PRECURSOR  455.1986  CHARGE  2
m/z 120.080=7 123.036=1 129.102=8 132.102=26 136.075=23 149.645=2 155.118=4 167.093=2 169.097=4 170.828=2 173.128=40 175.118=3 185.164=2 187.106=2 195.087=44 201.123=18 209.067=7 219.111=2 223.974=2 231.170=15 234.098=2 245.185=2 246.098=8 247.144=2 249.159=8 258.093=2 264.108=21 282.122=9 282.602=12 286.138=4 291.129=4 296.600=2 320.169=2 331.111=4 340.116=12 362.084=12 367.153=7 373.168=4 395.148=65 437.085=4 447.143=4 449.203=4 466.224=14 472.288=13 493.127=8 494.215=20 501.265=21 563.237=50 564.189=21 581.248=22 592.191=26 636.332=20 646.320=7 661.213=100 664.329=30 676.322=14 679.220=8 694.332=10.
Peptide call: HGS(+79.97)MVSLV
Confidence: 0.99
PTMs: phosphorylation on S3; Formula: C35H61N10O14PS; Bonds covered: 5 of 7; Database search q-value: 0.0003; Observed mass: 908.383 Da; Residues whose order the peaks leave open: H1-G2, L7-V8
Assignments: a2 167.093 | VS-18 internal 169.097 | SL-28 internal 173.128 | VS internal 187.106 | b2 195.087 | SL internal 201.123 | y2 231.170 | b3-98 264.108 | b6-98^2+ 291.129 | b5^2+ 296.600 | b6-18^2+ 331.111 | b6^2+ 340.116 | b3 362.084 | b4-98 395.148 | b4 493.127 | b5-98 494.215 | b6-98 581.248 | b5 592.191 | b6-18 661.213 | b6 679.220 | b7-98 694.332

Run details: Derived from Homo sapiens. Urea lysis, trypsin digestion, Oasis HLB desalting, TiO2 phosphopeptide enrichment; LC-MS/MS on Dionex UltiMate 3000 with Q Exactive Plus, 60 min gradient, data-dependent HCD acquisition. The sample: material: cancer cell line. Digested with trypsin. These spectra were measured on Q Exactive Plus.